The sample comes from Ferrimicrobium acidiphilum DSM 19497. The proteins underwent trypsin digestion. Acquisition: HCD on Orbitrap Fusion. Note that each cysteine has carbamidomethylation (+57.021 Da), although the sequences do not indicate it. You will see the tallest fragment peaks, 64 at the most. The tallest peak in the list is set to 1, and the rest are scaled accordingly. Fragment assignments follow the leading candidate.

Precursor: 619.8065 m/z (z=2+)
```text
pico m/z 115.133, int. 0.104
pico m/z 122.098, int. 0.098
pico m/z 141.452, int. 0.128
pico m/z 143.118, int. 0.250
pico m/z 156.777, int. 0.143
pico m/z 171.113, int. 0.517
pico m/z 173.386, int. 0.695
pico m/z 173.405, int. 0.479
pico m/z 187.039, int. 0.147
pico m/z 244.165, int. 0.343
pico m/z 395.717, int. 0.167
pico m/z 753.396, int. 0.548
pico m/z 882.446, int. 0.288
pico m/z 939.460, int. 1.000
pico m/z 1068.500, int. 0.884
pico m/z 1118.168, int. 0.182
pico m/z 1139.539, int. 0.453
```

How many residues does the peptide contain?
Peptide length = 12 residues.

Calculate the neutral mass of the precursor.
The value is 1237.598 Da, the product of (m/z − 1.00728) and 2.

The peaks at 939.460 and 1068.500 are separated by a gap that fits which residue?
The match is glutamate (E): gap 129.040, residue mass 129.043.

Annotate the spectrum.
{"244.165": "y2 +PK", "753.396": "y7", "882.446": "y8 +E", "939.460": "y9 +G", "1068.500": "y10 +E", "1139.539": "y11 +A", "171.113": "b2 +VA", "143.118": "a2"}

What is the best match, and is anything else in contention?
VAEGEGAFYAPK 0.99

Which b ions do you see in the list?
b2.